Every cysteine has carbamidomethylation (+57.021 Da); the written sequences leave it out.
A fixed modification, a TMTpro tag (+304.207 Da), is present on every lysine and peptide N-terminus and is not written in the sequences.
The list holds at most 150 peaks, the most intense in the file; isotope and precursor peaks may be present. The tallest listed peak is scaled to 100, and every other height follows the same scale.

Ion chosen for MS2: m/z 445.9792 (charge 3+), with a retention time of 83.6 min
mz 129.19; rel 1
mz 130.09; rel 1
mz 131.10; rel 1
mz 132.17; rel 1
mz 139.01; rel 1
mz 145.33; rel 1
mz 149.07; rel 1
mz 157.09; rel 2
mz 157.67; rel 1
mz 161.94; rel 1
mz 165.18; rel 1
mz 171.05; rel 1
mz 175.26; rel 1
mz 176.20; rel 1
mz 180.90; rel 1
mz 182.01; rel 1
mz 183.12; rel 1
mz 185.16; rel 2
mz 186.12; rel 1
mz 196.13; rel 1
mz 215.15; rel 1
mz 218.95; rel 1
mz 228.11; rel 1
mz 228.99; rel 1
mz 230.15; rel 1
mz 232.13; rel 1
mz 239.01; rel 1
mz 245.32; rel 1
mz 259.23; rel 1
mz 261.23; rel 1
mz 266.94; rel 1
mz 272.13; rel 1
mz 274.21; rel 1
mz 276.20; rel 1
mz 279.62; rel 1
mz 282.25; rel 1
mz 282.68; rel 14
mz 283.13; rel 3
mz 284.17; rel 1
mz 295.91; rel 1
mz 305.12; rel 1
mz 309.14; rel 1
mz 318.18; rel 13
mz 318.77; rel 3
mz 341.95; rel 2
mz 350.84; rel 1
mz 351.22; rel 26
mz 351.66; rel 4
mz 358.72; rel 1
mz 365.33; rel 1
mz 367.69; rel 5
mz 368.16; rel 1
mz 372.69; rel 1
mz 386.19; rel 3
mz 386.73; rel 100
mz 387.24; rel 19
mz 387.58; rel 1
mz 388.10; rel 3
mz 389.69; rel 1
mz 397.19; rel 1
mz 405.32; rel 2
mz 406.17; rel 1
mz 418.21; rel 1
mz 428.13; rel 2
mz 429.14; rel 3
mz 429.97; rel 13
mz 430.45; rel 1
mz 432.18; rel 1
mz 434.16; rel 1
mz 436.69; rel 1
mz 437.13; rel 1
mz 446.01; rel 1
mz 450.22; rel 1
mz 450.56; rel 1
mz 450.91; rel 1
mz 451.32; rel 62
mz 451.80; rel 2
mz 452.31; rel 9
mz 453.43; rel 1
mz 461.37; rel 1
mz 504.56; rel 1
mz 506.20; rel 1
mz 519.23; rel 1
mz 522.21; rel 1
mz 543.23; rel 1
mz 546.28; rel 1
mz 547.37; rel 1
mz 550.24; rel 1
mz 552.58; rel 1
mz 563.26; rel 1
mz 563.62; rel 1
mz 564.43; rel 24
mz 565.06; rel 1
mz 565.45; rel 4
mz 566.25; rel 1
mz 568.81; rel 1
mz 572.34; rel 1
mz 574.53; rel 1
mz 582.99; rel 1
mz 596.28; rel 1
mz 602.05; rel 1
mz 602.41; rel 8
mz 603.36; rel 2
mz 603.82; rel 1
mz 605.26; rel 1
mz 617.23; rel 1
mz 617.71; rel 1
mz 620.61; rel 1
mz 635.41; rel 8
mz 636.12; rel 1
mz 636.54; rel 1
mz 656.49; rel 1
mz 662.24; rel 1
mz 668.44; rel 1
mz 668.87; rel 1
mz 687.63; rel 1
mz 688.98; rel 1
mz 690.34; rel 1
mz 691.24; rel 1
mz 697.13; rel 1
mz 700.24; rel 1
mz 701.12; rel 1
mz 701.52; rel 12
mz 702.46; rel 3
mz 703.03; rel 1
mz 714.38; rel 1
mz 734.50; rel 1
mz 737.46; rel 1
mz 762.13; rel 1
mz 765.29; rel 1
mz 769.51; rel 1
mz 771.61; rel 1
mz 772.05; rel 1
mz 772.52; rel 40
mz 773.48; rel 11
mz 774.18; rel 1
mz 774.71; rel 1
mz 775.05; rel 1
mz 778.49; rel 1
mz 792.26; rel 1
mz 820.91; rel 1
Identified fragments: 282.68 -> y2^2; 318.18 -> y3^2; 351.22 -> b4^2; 367.69 -> y4^2; 386.73 -> b5^2; 451.32 -> y1; 564.43 -> y2; 602.41 -> b3; 603.36 -> b3 isotope; 635.41 -> y3; 701.52 -> b4; 702.46 -> b4 isotope; 772.52 -> b5; 773.48 -> b5 isotope
Possible identities:
- ALLVAIK | 98%
Mods: only the fixed ones
Chemical formula: C51[13C]14H116N10[15N]4O14
Precursor error: +0.8 ppm
Share of listed intensity explained: 75%
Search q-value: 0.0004
Source protein: Dihydrolipoamide acetyltransferase component of pyruvate dehydrogenase complex (KY5_4135, A0A291QCG1)
Protein's organism: Streptomyces formicae
Residues the ladder does not order: A1-L3

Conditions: The origin of the sample is Streptomyces formicae. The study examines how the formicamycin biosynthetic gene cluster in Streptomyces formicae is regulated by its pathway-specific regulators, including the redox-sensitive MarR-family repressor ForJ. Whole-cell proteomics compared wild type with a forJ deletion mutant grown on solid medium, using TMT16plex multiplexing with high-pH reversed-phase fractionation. Conditions of this sample: material: whole-cell biomass; medium: SFM agar; time: 5 days growth. Digestion: trypsin. Mass spectrometer: Orbitrap Eclipse. Fragmentation method: CID. Fragment tolerance: 0.5 m/z.